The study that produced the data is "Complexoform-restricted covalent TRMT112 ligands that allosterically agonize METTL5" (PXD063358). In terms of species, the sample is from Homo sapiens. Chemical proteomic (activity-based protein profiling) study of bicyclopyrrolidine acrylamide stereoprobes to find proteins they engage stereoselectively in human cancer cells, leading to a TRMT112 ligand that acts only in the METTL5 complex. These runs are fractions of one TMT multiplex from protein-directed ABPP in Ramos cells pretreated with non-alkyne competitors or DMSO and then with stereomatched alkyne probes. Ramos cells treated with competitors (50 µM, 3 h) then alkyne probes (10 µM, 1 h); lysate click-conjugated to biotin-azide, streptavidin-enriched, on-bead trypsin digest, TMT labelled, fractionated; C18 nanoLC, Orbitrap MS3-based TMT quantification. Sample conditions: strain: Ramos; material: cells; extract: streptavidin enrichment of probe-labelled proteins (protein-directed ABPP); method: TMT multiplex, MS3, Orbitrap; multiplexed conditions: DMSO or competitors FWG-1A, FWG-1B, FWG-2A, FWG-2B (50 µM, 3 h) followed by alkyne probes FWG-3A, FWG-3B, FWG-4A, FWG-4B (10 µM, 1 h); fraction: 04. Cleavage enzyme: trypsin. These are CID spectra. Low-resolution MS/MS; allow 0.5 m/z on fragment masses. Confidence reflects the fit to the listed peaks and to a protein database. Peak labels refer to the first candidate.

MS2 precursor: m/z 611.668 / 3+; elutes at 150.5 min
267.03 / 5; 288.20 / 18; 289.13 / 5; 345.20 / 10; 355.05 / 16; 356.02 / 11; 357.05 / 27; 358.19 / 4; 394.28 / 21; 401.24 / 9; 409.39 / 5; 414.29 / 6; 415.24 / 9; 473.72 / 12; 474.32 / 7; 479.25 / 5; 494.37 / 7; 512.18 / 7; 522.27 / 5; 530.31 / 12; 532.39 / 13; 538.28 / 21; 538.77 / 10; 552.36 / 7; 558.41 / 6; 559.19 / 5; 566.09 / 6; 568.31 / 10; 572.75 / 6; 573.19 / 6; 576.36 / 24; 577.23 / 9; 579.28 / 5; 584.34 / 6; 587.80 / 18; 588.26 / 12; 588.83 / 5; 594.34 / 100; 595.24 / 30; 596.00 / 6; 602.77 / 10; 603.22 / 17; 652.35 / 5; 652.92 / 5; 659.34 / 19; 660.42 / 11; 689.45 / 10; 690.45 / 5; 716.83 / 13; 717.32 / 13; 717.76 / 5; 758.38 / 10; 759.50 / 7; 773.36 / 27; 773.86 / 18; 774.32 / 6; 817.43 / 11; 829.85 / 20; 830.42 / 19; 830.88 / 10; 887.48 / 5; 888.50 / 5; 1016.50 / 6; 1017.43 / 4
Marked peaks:
m/z 288.20: y2
m/z 401.24: y3
m/z 473.72: b6++
m/z 530.31: y4
m/z 538.28: b7++
m/z 572.75: y9++
m/z 576.36: b3
m/z 577.23: b3 13C
m/z 587.80: b8++
m/z 652.35: b9++
m/z 659.34: y5
m/z 660.42: y5 13C
m/z 689.45: b4
m/z 690.45: b4 13C
m/z 717.32: b10++
m/z 758.38: y6
m/z 773.36: b11++
m/z 817.43: b5
m/z 829.85: b12++
m/z 887.48: y7
m/z 1016.50: y8
m/z 1017.43: y8 13C
Peptide call: [TMTpro]-AEALQEEVEELLR (probable, 90%)
Modified residues: a TMTpro tag on the N-terminus; Elemental formula: C73[13C]7H134N18[15N]2O28; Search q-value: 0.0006; Organism: Homo sapiens; Precursor neutral mass: 1831.982 Da